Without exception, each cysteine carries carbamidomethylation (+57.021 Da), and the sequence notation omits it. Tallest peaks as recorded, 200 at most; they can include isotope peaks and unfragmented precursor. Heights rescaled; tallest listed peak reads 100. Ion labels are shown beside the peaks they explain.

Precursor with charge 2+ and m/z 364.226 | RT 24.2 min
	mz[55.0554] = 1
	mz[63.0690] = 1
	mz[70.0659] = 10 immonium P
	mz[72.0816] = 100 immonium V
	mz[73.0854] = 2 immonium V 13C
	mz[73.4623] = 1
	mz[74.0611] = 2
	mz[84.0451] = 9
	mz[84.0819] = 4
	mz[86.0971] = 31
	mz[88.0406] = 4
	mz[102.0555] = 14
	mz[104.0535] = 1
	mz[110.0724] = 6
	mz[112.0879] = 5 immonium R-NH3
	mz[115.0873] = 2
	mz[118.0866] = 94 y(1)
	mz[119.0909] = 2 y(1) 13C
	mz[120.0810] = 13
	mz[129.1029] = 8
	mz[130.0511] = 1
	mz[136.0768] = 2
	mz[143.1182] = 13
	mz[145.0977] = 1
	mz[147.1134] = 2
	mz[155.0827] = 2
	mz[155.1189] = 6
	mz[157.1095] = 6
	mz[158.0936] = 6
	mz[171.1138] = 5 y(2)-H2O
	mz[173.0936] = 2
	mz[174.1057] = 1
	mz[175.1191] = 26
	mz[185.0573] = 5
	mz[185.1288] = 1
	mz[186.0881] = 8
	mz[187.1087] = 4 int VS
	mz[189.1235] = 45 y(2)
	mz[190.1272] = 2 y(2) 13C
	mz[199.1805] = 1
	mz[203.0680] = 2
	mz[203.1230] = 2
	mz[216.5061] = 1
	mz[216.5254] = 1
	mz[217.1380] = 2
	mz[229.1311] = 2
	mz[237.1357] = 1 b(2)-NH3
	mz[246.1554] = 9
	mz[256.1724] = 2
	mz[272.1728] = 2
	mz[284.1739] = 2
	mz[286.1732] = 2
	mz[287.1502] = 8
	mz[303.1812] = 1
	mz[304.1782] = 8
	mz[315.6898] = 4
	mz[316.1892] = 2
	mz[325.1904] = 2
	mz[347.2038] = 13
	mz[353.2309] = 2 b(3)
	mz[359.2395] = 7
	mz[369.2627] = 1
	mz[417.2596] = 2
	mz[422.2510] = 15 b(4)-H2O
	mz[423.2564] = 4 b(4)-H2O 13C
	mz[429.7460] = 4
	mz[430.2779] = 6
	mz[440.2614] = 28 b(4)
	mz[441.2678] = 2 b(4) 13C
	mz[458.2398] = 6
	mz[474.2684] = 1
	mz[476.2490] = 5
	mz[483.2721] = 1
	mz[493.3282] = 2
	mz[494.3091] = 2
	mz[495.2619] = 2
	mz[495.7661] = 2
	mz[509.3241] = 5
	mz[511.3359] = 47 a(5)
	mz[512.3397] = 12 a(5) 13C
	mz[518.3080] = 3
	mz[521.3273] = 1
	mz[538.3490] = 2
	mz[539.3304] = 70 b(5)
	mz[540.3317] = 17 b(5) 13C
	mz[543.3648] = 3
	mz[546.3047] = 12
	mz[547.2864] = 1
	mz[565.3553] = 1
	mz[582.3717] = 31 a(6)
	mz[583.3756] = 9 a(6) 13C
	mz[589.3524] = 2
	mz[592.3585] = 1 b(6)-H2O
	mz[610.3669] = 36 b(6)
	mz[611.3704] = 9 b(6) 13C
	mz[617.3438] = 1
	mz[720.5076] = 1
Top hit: RPVSVAV
Posterior probability: 95%
Elemental formula: C32H58N10O9; Calculated monoisotopic mass: 726.4388 Da; Share of listed intensity explained: 63%; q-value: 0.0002; Species: Frankia alni; Measured neutral mass: 726.437 Da; Order not fixed by the main ion series: R1-V3

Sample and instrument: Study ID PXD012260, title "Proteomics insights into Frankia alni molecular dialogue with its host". The sample was taken from Frankia alni ACN14a. Conditions of this sample: strain: ACN14a. The proteins were cleaved with trypsin. Mass spectrometer: Q Exactive.